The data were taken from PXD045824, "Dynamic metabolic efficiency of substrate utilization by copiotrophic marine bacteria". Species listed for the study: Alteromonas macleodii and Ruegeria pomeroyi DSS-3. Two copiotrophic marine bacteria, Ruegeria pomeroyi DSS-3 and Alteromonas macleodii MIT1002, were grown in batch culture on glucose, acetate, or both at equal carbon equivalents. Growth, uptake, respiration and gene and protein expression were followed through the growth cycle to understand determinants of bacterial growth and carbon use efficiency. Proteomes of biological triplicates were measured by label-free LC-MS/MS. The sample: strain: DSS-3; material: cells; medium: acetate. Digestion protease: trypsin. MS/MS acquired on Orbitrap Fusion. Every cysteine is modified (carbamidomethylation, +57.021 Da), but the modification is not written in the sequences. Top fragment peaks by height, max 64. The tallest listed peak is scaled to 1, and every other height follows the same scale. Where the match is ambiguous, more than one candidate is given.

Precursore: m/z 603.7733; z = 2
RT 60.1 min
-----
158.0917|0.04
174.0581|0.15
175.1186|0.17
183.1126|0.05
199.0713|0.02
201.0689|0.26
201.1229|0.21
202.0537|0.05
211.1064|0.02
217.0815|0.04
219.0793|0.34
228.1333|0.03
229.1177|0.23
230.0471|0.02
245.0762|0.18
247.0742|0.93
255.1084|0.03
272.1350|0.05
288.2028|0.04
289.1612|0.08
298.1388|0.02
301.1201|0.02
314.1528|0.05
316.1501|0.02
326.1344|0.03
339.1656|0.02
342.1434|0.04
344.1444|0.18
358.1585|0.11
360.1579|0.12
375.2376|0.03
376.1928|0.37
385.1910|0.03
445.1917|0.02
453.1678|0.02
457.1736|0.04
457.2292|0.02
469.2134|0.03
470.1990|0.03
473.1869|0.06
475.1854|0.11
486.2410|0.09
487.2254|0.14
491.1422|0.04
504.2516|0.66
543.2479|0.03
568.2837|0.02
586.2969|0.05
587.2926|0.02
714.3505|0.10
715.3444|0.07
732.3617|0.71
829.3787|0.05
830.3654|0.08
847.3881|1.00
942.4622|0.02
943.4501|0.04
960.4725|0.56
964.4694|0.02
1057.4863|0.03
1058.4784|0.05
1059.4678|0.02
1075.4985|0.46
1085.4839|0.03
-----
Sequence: MDLDEVQSNR - secure, 99%
PTMs: none
Precursor mass error: -2.2 ppm
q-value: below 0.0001
Peaks accounted for: 175.1186 -> y1+, 289.1612 -> y2+, 376.1928 -> y3+, 504.2516 -> y4+, 732.3617 -> y6+, 847.3881 -> y7+, 960.4725 -> y8+, 1075.4985 -> y9+, 247.0742 -> b2+, 360.1579 -> b3+, 475.1854 -> b4+, 158.0917 -> y1-NH3+, 272.1350 -> y2-NH3+, 486.2410 -> y4-H2O+, 487.2254 -> y4-NH3+, 586.2969 -> y5-NH3+, 714.3505 -> y6-H2O+, 829.3787 -> y7-H2O+, 830.3654 -> y7-NH3+, 942.4622 -> y8-H2O+, 943.4501 -> y8-NH3+, 1057.4863 -> y9-H2O+, 1058.4784 -> y9-NH3+, 342.1434 -> b3-H2O+, 457.1736 -> b4-H2O+, 219.0793 -> a2+, 201.1229 -> int. DL-CO, 217.0815 -> int. DE-CO, 228.1333 -> int. VQ, 229.1177 -> int. DL, 245.0762 -> int. DE, 344.1444 -> int. DLD, 358.1585 -> int. LDE, 457.2292 -> int. LDEV, 473.1869 -> int. DLDE